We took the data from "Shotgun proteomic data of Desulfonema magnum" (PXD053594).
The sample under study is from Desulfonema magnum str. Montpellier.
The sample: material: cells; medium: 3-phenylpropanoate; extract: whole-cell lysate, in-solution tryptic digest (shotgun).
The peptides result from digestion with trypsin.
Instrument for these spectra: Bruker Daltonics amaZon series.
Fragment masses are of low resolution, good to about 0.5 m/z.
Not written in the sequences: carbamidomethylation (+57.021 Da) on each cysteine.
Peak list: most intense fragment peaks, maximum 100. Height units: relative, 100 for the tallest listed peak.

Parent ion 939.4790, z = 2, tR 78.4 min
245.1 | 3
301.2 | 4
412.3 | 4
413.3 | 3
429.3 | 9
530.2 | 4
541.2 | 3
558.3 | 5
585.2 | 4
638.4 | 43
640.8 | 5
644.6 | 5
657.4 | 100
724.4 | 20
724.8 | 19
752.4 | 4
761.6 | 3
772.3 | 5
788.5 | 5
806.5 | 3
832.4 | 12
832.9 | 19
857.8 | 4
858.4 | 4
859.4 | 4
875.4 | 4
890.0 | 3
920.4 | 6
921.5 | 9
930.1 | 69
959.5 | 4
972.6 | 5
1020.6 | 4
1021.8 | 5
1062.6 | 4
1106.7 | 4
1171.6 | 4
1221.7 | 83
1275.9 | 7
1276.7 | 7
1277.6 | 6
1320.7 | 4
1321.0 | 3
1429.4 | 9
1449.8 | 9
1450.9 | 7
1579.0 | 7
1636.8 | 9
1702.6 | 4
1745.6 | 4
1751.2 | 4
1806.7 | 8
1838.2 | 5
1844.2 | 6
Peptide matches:
1. TLSEGDRVTFDVEQGPK: 99%
Formula: C80H128N22O30
Precursor mass error: +14.3 ppm
Share of listed intensity explained: 68%
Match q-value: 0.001
Assignments: y(6) 657.4 | b(11) 1221.7 | parent-H2O^2 930.1 | y(11)^2 638.4 | y(13)^2 724.4 | y(15)^2 832.4 | y(4) 429.3 | b(13) 1449.8 | b(13) 13C 1450.9 | y(11) 1275.9 | y(5) 558.3 | y(7) 772.3 | b(8) 858.4 | b(10) 1106.7 | y(4)-NH3 412.3 | y(3) 301.2 | b(12) 1320.7 | b(9) 959.5 | b(6)-H2O 585.2 | y(9) 1020.6 | y(5)-NH3 541.2